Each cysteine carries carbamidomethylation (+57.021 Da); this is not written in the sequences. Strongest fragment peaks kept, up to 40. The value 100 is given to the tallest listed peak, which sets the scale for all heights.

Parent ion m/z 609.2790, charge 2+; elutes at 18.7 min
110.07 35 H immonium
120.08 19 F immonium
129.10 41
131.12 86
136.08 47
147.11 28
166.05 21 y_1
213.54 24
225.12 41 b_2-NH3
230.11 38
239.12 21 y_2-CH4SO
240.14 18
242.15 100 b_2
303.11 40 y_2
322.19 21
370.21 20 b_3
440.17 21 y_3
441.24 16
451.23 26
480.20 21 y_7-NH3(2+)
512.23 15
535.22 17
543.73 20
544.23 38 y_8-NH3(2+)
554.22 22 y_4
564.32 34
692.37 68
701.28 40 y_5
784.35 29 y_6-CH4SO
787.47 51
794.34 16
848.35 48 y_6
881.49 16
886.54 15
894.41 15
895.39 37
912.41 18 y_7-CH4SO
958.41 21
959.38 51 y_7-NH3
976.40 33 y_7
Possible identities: {"LQQFFNHHM[+15.9949]": "99%"}
PTMs: oxidation on M9; Matched intensity: 48%; Backbone bonds with an ion: 7 of 8; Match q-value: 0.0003; Precursor neutral mass: 1216.543 Da; Residues whose order the peaks leave open: L1-Q2

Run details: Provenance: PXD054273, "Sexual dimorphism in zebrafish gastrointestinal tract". The sample comes from Danio rerio. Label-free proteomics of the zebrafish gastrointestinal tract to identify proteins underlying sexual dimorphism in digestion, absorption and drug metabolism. Sample details: material: gastrointestinal tract. The protease used was trypsin. These are HCD spectra acquired on Q Exactive HF.